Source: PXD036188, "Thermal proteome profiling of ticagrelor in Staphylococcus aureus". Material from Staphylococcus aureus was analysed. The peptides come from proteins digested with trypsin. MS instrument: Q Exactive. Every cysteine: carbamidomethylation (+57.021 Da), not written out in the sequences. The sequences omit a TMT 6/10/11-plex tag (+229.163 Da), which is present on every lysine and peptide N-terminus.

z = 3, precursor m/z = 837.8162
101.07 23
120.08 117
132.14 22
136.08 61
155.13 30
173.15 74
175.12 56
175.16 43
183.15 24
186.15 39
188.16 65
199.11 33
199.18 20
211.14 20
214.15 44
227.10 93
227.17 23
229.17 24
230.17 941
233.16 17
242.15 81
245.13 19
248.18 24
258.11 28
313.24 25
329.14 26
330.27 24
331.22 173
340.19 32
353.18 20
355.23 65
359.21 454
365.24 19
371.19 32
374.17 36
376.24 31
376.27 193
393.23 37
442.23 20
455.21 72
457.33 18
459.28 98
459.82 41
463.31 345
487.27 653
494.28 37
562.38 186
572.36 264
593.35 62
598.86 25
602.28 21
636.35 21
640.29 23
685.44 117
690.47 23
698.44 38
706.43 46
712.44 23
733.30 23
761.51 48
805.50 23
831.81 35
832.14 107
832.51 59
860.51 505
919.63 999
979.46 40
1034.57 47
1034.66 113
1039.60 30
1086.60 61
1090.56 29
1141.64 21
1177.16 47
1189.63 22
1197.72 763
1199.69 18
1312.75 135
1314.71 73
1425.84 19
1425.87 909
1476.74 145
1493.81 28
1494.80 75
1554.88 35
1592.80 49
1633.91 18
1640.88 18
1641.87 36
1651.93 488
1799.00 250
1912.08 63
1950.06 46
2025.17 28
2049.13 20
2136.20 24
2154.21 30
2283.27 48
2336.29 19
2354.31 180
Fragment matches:
m/z 376.27: y1
m/z 463.31: y2
m/z 562.38: y3
m/z 919.63: y4
m/z 1034.66: y5
m/z 1197.72: y6
m/z 1312.75: y7
m/z 1425.84: y8
m/z 1554.88: y9
m/z 1651.93: y10
m/z 1799.00: y11
m/z 1912.08: y12
m/z 2025.17: y13
m/z 359.21: b1
m/z 487.27: b2
m/z 860.51: b5
m/z 1086.60: b7
m/z 1199.69: b8
m/z 1314.71: b9
m/z 1592.80: b11
m/z 1950.06: b12
m/z 2049.13: b13
m/z 1633.91: y10-H2O
m/z 331.22: a1
m/z 459.28: a2
m/z 572.36: a3
m/z 832.51: a5
m/z 831.81: precursor-H2O+++
m/z 832.14: precursor-NH3+++
m/z 199.11: PE-CO internal
m/z 199.18: LI-CO internal
m/z 214.15: QL-CO internal
m/z 227.10: PE internal
m/z 227.17: LI internal
m/z 242.15: QL internal
m/z 245.13: FP internal
m/z 340.19: PEI internal
m/z 355.23: QLI internal
m/z 374.17: FPE internal
m/z 455.21: PEID internal
m/z 457.33: KV internal
m/z 636.35: YDK internal
m/z 733.30: PEIDYD internal
m/z 101.07: immonium Q
m/z 120.08: immonium F
m/z 136.08: immonium Y
m/z 230.17: tag ion
Interpretation: EQLIFPEIDYDKVSK
Probability correct: 99%
Other candidates: n/a
Elemental formula: C108[13C]12H190N21[15N]3O33; Calculated mass: 2510.4241 Da; Mass error: +1.1 ppm; Explained intensity: 73%; Cleavages seen: 14 of 14; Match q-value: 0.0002; Taxon: Staphylococcus aureus; Measured neutral mass: 2510.427 Da